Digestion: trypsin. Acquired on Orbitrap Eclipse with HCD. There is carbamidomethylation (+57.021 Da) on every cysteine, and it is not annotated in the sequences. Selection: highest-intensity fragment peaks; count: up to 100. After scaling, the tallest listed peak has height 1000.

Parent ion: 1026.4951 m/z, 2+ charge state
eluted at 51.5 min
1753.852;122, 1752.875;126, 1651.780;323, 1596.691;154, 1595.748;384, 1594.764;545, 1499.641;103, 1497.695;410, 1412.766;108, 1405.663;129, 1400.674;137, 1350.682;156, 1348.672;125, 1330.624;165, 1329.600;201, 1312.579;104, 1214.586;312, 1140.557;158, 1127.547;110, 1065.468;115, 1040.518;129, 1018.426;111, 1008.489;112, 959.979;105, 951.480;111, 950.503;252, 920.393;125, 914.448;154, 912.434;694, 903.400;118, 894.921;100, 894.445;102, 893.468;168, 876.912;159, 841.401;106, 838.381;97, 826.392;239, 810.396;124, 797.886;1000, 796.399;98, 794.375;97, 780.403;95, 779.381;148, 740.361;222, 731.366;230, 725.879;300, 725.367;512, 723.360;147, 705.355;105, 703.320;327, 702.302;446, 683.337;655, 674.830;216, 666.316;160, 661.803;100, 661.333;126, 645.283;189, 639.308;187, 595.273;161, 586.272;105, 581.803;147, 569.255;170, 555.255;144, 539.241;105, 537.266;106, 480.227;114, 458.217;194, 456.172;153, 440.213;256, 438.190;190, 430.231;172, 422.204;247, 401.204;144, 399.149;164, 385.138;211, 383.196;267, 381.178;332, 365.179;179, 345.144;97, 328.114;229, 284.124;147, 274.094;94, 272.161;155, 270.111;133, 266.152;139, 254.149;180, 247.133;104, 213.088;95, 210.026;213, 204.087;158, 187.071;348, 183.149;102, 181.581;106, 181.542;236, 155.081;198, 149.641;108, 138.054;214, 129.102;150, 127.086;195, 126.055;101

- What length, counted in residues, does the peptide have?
  Peptide length = 21 residues.

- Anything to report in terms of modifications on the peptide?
  Negative.

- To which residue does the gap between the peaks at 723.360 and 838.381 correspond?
  It works out to 115.021, which fits aspartate (D) (residue mass 115.027).

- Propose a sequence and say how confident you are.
  EGITGPPADSSKPIGPDDAID - 0.99

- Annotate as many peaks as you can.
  {"y16^2": 797.886, "y9": 912.434, "y16": 1594.764, "y7": 702.302, "y15": 1497.695, "b2": 187.071, "PPAD internal": 381.178, "y17": 1651.780, "y12": 1214.586, "b4-18": 383.196, "b5-18": 440.213, "y17^2": 826.392, "PDD internal": 328.114, "y15-18^2": 740.361, "GPDD internal": 385.138, "y13": 1329.600, "GP internal": 155.081, "GP-28 internal": 127.086, "b5": 458.217, "y6": 645.283, "a5": 430.231, "PDDA internal": 399.149, "PIGPDD internal": 595.273, "y18^2": 876.912, "b12": 1140.557, "b14": 1350.682, "a3": 272.161, "PAD internal": 284.124, "b8": 723.360, "b4": 401.204, "PPA internal": 266.152, "y14": 1400.674, "y10": 1040.518, "b17^2": 810.396, "y11": 1127.547, "b6-18": 537.266, "b20^2": 959.979, "b8-18": 705.355, "y2": 247.133, "y13-17": 1312.579, "b19-17^2": 894.921, "b9": 838.381, "PD internal": 213.088}

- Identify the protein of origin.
  Calpastatin (CAST, P20810), residues 213 to 233.

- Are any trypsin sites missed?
  None were missed.

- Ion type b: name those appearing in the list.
  b2, b4, b5, b8, b9, b12, b14, b17 and b20.

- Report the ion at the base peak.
  For m/z 797.886, the assignment is y16^2: the last 16 residues (PPADSSKPIGPDDAID), charge 2+.